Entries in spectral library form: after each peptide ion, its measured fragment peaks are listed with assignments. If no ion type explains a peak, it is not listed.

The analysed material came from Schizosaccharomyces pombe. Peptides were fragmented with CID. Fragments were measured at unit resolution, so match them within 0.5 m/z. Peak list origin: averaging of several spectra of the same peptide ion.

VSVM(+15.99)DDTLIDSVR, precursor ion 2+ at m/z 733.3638
1. 361.30,36 [y3]
2. 476.30,100 [y4]
3. 477.20,15 [y4 isotope]
4. 589.30,61 [y5]
5. 590.70,33 [y10++]
6. 631.30,12 [y11-H2O++]
7. 640.40,92 [y11++]
8. 702.40,48 [y6]
9. 703.50,16 [y6 isotope]
10. 724.50,99 [prec-H2O++]
11. 803.50,38 [y7]
12. 859.40,24 [b8-H2O]
13. 877.40,14 [b8]
14. 918.50,39 [y8]
15. 972.50,27 [b9-H2O]
16. 990.40,20 [b9]
17. 1033.50,89 [y9]
18. 1034.50,18 [y9 isotope]
19. 1105.50,20 [b10]
20. 1180.60,49 [y10]
21. 1181.60,15 [y10 isotope]
Certainty: 0.99

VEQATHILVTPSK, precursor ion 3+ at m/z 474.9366
1. 201.10,9 [a2]
2. 229.20,14 [b2]
3. 329.20,3 [a3]
4. 331.20,2 [y3]
5. 357.30,2 [b3]
6. 428.30,2 [b4]
7. 446.90,4 [b8++]
8. 498.50,8 [y9++]
9. 531.30,7 [y5]
10. 533.90,20 [y10++]
11. 589.10,71 [y11-H2O++]
12. 598.00,100 [y11++]
13. 644.40,10 [y6]
14. 645.30,3 [y6 isotope]
15. 653.60,12 [y12-H2O++]
16. 662.50,20 [y12++]
17. 666.30,3 [b6]
18. 757.50,3 [y7]
Certainty: 0.99

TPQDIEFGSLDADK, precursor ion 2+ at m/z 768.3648
1. 333.30,14 [y3]
2. 442.20,22 [b4]
3. 448.30,18 [y4]
4. 527.30,12 [a5]
5. 537.30,14 [b5-H2O]
6. 555.30,19 [b5]
7. 648.30,25 [y6]
8. 666.40,15 [b6-H2O]
9. 669.50,14 [y12++]
10. 684.30,22 [b6]
11. 705.30,78 [y7]
12. 706.40,20 [y7 isotope]
13. 718.10,62 [y13++]
14. 759.00,61 [prec-H2O++]
15. 831.50,15 [b7]
16. 852.40,89 [y8]
17. 853.40,23 [y8 isotope]
18. 981.40,100 [y9]
19. 982.50,34 [y9 isotope]
20. 1094.50,38 [y10]
21. 1095.50,15 [y10 isotope]
22. 1203.50,15 [b11]
23. 1204.60,12 [b11 isotope]
24. 1209.50,41 [y11]
25. 1210.60,17 [y11 isotope]
26. 1320.60,13 [y12-NH3]
Certainty: 0.99